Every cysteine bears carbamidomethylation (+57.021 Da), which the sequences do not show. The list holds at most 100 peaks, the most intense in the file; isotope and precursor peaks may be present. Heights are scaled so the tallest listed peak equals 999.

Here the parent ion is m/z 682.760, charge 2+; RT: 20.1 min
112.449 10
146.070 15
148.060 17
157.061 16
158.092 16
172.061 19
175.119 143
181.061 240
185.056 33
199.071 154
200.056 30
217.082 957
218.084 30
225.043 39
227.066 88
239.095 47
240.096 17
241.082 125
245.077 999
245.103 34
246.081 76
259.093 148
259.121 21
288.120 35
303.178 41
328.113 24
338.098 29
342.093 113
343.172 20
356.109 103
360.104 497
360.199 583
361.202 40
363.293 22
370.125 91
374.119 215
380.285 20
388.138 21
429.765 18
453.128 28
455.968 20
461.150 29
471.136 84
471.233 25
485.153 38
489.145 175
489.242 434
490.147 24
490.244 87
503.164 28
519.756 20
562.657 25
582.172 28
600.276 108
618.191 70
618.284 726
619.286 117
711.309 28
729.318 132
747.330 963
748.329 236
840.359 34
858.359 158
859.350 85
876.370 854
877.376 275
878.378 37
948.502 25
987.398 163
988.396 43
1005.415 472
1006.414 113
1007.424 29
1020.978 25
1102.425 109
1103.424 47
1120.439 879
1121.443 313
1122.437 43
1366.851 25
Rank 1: DEDEEEEEGQR - near certain, 99%
Matched intensity: 91% | Backbone bonds with an ion: 9 of 10 | Protein: NSFL1 cofactor p47 (NSFL1C, Q9UNZ2) | Protein positions: 83-93 | Species: Homo sapiens | Residues the ladder does not order: D1-E2
Labelled peaks: 175.12 y1; 303.18 y2; 360.20 y3; 489.24 y4; 618.28 y5; 747.33 y6; 876.37 y7; 1005.42 y8; 1120.44 y9; 245.08 b2; 360.10 b3; 489.15 b4; 618.19 b5; 158.09 y1-17; 343.17 y3-17; 471.23 y4-18; 600.28 y5-18; 729.32 y6-18; 858.36 y7-18; 859.35 y7-17; 987.40 y8-18; 1102.43 y9-18; 227.07 b2-18; 342.09 b3-18; 471.14 b4-18; 217.08 a2; 461.15 a4; 241.08 internal-EE-18; 259.09 internal-EE; 356.11 internal-EDE-18; 370.13 internal-EEE-18; 374.12 internal-EDE; 388.14 internal-EEE; 503.16 internal-EDEE; 218.08 a2 M+1; 246.08 b2 M+1; 361.20 y3 M+1; 490.15 b4 M+1; 490.24 y4 M+1; 619.29 y5 M+1; 748.33 y6 M+1; 877.38 y7 M+1; 878.38 y7 M+2; 988.40 y8-18 M+1; 1006.41 y8 M+1; 1007.42 y8 M+2; 1103.42 y9-18 M+1; 1121.44 y9 M+1; 1122.44 y9 M+2

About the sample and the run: organism=Homo sapiens. Peptides were fragmented with HCD.